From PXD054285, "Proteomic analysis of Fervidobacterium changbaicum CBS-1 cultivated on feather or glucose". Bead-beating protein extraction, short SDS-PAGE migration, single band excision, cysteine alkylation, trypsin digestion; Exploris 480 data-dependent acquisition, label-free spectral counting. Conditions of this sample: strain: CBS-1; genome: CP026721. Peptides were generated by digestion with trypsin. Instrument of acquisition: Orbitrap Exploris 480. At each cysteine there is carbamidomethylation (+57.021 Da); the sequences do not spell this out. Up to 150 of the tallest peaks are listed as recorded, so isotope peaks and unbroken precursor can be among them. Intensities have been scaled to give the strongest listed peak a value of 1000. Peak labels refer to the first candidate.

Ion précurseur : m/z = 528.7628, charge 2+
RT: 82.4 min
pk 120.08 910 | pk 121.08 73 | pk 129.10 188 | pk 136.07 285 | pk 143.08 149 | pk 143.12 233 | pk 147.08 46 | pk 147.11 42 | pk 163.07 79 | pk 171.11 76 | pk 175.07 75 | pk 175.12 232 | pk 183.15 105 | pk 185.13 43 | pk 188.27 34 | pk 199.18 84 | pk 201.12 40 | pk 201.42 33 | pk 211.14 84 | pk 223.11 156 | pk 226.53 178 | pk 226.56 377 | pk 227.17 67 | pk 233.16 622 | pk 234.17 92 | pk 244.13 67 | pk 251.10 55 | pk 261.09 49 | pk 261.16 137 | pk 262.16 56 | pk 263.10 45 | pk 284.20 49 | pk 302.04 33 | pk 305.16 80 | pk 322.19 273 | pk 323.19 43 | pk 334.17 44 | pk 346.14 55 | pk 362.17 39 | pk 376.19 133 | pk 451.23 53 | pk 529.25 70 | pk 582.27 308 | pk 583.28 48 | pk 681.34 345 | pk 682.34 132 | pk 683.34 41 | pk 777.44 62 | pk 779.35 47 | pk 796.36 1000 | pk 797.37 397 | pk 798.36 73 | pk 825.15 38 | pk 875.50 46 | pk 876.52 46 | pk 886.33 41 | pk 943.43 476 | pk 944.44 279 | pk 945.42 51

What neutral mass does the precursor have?
1055.511 Da, i.e. (m/z − 1.00728) × 2.

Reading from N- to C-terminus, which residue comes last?
Arginine (R)

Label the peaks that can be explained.
120.08 = immonium F, 121.08 = immonium F isotope, 175.12 = y1, 233.16 = a2, 234.17 = a2 isotope, 261.09 = internal-ME, 261.16 = b2, 262.16 = b2 isotope, 263.10 = internal-FD, 305.16 = y2-17, 322.19 = y2, 323.19 = y2 isotope, 346.14 = internal-DVM, 362.17 = internal-FDV, 376.19 = b3, 451.23 = y3, 582.27 = y4, 681.34 = y5, 682.34 = y5 isotope, 779.35 = y6-17, 796.36 = y6, 797.37 = y6 isotope, 798.36 = y6 2nd isotope, 943.43 = y7, 944.44 = y7 isotope

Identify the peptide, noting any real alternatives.
IFDVMEFR
Chance of being right: 0.99